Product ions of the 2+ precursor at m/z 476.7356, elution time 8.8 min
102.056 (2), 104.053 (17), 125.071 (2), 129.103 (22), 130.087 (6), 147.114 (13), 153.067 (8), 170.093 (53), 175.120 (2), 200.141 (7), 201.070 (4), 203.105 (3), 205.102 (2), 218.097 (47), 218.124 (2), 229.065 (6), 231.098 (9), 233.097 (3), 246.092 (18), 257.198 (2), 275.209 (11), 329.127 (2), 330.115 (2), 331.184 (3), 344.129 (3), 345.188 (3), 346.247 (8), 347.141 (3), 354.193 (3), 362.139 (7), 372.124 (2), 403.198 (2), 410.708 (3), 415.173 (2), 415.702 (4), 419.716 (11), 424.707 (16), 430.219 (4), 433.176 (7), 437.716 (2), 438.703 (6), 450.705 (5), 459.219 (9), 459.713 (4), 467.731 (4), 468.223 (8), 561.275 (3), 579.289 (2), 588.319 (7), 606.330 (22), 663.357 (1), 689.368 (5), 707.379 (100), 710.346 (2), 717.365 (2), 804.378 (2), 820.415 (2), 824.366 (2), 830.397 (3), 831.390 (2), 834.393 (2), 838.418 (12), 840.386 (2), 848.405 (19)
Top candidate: NMTEMAKK (99%)
Modifications: none | Elemental formula: C38H69N11O13S2 | Precursor error: +5.1 ppm | Order not shown by the fragments: E4-M5
Peak assignments:
102.056 2 imm. E
104.053 17 imm. M
125.071 2 ?
129.103 22 y1-H2O
130.087 6 y1-NH3
147.114 13 y1
153.067 8 ?
170.093 53 ?
175.120 2 ?
200.141 7 internal-AK
201.070 4 ?
203.105 3 internal-TE-CO
205.102 2 internal-MT-CO
218.097 47 a2
218.124 2 ?
229.065 6 b2-NH3
231.098 9 internal-TE
233.097 3 internal-MT
246.092 18 b2
257.198 2 y2-H2O
275.209 11 y2
329.127 2 b3-H2O
330.115 2 b3-NH3
331.184 3 internal-MAK
344.129 3 internal-MTE-H2O
345.188 3 y6-H2O^2
346.247 8 y3
347.141 3 b3
354.193 3 y6^2
362.139 7 internal-MTE
372.124 2 ?
403.198 2 ?
410.708 3 y7-H2O^2
415.173 2 ?
415.702 4 ?
419.716 11 y7^2
424.707 16 ?
430.219 4 ?
433.176 7 internal-TEMA
437.716 2 ?
438.703 6 ?
450.705 5 ?
459.219 9 ?
459.713 4 ?
467.731 4 p-H2O^2
468.223 8 p-NH3^2
561.275 3 ?
579.289 2 ?
588.319 7 y5-H2O
606.330 22 y5
663.357 1 ?
689.368 5 y6-H2O
707.379 100 y6
710.346 2 ?
717.365 2 ?
804.378 2 ?
820.415 2 y7-H2O
824.366 2 ?
830.397 3 ?
831.390 2 ?
834.393 2 ?
838.418 12 y7
840.386 2 ?
848.405 19 ?

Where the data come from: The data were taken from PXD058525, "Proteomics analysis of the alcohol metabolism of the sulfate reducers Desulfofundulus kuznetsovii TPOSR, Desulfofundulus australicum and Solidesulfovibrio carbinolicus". The proteins were cleaved with trypsin. Instrument: Orbitrap Exploris 480, HCD.